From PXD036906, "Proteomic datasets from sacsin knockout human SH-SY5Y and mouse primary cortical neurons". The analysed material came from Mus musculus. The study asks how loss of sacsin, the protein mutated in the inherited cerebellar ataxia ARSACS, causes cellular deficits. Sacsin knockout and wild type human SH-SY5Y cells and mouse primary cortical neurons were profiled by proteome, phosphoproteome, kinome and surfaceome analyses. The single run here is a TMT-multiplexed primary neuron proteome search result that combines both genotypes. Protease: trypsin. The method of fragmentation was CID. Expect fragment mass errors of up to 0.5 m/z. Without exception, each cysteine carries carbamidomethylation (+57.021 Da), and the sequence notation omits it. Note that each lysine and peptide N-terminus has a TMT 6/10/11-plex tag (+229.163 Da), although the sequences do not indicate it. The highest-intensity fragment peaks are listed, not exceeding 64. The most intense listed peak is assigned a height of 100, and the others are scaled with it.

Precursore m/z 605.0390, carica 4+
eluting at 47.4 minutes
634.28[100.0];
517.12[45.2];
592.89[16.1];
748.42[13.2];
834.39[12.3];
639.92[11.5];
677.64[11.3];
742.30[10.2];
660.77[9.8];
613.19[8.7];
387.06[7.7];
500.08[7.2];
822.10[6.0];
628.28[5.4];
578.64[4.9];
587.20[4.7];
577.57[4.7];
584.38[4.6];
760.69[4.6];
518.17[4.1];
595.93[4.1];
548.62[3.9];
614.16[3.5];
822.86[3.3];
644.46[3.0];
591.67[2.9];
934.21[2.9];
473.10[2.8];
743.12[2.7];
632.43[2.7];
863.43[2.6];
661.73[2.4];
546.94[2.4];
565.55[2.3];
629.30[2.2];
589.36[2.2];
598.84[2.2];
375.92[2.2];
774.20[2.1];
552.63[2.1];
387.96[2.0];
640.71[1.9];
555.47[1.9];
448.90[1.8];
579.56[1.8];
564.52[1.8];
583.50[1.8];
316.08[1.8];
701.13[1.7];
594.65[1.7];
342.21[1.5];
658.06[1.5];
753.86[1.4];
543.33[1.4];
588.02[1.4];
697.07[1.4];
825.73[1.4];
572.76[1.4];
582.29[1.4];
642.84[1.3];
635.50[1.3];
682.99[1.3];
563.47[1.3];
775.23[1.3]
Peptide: TADPCCYGHTQFHLIPDR
Certainty: confident
Other possibilities: none in contention
Modifications: only the fixed ones | Chemical formula: C102[13C]4H158N29[15N]O31S2 | Calculated monoisotopic mass: 2416.1255 Da | Mass error: +0.6 ppm | Explained intensity: 65% | Bonds covered: 11 of 17 | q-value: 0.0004 | Organism: Mus musculus | Measured neutral mass: 2416.127 Da | Order not fixed by the main ion series: T1-D3, P4-C5, H9-Q11, P16-D17
Peak annotations: y3 387.06, y5 613.19, y10 2+ 632.43, y11 2+ 660.77, y12 2+ 742.30, y15 3+ 634.28, b3 517.12, b5 774.20, b6 934.21, b11 2+ 760.69, b12 2+ 834.39, b14 3+ 639.92, b15 3+ 677.64, b17 3+ 748.42, y3 M+1 387.96, b3 M+1 518.17, b5 M+1 775.23